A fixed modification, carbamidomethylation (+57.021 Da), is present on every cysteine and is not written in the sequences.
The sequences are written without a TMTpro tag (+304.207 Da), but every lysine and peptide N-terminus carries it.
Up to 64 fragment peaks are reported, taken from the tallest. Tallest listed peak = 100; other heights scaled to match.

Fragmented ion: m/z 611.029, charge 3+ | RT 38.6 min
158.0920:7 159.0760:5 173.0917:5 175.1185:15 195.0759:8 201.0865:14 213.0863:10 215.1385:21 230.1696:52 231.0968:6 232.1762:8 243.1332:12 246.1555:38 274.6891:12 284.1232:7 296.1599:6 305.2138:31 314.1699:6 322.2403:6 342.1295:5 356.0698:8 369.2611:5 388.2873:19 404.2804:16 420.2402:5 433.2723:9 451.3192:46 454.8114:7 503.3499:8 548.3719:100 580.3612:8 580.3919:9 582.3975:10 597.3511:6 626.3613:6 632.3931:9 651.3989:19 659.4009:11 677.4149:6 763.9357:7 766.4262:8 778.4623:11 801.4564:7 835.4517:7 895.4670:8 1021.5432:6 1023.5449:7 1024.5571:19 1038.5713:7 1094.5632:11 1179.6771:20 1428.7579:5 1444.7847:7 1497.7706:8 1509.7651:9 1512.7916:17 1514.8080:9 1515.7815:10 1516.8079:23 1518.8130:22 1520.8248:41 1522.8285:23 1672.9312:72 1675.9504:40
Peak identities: 451.3192 is y1 | 305.2138 is tag ion | 651.3989 is y3 | 1094.5632 is y7 | 766.4262 is y4 | 580.3612 is y2 | 895.4670 is y5 | 626.3613 is b6++ | 369.2611 is b1++
Candidate peptides: {"KAQEDAEK": "90%"}
Molecular formula: C61[13C]21H138N14[15N]6O25
Backbone bonds with an ion: 6 of 7
From protein: Rab GTPase-binding effector protein 1 (Rabep1, O35551)
Position in protein: 176-183
Protein's organism: Mus musculus
Neutral mass: 1830.065 Da
Stretches of unproven order: A2-Q3

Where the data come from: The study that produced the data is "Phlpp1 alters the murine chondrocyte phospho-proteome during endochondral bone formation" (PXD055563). In terms of species, the sample is from Mus musculus. Enzymatic digestion was performed using trypsin. Instrument used: Orbitrap Fusion Lumos.